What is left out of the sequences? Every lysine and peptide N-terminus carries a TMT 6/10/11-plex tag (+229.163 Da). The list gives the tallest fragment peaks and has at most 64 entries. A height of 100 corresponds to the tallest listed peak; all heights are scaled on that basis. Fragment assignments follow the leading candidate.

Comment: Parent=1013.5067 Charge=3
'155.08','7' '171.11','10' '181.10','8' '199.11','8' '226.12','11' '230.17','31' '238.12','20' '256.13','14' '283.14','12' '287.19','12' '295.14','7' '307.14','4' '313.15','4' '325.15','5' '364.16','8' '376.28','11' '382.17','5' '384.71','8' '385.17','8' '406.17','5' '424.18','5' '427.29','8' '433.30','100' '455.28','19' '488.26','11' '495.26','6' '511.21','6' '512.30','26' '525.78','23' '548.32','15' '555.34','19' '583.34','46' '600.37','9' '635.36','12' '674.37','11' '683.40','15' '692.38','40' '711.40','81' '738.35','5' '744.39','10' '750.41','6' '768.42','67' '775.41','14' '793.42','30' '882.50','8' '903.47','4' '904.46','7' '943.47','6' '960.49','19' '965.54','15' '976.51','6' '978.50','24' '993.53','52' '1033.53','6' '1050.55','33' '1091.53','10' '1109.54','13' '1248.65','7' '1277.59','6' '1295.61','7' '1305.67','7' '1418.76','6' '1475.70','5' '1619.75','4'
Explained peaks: none
Assignment: no reliable match

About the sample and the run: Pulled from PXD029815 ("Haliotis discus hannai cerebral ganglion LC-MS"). Species sampled: Haliotis discus hannai. Experimental condition: run type: fraction series; material: cerebral ganglion; time of day: 00:00 (group D) and 12:00 (group L) mixed in TMT set. The protein sample was treated with trypsin for digestion. Tandem mass spectra were obtained on LTQ FT by means of HCD fragmentation.